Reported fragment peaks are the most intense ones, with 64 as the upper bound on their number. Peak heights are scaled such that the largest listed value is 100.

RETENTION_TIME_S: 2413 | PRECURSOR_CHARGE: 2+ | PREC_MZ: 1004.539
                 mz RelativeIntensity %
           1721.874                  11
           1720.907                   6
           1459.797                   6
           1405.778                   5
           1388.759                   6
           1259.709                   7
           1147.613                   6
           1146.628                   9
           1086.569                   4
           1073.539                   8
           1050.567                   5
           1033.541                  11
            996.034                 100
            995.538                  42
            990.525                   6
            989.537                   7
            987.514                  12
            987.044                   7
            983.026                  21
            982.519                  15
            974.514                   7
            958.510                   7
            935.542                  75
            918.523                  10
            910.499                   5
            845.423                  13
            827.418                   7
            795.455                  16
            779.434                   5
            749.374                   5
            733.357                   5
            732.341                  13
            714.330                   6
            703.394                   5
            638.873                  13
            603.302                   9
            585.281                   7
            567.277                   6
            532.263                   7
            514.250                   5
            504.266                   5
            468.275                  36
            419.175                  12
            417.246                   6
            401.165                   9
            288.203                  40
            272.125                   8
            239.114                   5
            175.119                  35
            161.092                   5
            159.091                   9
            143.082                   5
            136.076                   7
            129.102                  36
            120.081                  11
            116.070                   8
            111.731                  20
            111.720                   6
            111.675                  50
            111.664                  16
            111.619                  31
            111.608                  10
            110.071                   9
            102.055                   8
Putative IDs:
* STTELAELIDSKFRELR, 99%
Mods: none
Elemental formula: C87H146N24O30
Matched intensity: 58%
Organism: Akkermansia muciniphila
Measured neutral mass: 2007.063 Da
Residues whose order the peaks leave open: S1-T2, T3-E4, S11-R14
Marked peaks:
mz,ion
102.055,imm E
120.081,imm F
161.092,a2+
175.119,y1+
272.125,b3-H2O+
288.203,y2+
401.165,b4-H2O+
417.246,y3+
419.175,b4+
504.266,a5+
514.250,b5-H2O+
532.263,b5+
603.302,b6+
638.873,y10++
703.394,y11++
714.330,b7-H2O+
732.341,b7+
795.455,y13++
827.418,b8-H2O+
845.423,b8+
910.499,y15++
918.523,y7-NH3+
935.542,y7+
958.510,b9+
995.538,precursor-H2O++
996.034,precursor-NH3++
1033.541,y8-NH3+
1050.567,y8+
1073.539,b10+
1146.628,y9-NH3+
1259.709,y10-NH3+
1388.759,y11-NH3+
1405.778,y11+
1459.797,y12-NH3+

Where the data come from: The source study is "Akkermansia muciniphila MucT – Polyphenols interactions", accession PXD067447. Taxon: Akkermansia muciniphila ATCC BAA-835. Digest: trypsin. Fragment spectra were generated by HCD and measured on Orbitrap Exploris 480.